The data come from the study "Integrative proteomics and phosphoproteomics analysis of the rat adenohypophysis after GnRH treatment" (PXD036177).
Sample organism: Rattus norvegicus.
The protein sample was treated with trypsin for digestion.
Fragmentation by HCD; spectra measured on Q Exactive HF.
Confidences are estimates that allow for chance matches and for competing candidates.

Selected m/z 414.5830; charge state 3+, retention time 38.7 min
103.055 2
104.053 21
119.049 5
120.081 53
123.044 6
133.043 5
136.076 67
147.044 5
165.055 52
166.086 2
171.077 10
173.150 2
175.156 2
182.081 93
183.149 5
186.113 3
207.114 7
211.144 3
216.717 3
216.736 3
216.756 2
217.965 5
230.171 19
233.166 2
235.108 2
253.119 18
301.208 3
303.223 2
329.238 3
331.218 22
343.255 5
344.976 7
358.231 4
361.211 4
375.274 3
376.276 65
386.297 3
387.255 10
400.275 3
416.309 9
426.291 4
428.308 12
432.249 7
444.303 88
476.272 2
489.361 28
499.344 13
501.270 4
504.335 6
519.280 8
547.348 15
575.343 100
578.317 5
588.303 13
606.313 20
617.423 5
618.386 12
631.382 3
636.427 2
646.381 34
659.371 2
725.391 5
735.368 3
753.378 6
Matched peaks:
376.28  y1
489.36  y2
636.43  y3
361.21  b1
432.25  b2
519.28  b3
606.31  b4
753.38  b5
501.27  b3-H2O
588.30  b4-H2O
735.37  b5-H2O
578.32  a4
104.05  imm M
120.08  imm F
230.17  whole tag
Peptide call: [TMT6plex]-MASSFLK[TMT6plex]
Estimated probability: 99%
Mass error: +1.3 ppm | Share of listed intensity explained: 28% | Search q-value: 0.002 | Source protein: Carboxylesterase 1C (Ces1c, P10959) | Organism: Rattus norvegicus | Precursor neutral mass: 1240.727 Da | Order taken from the database: none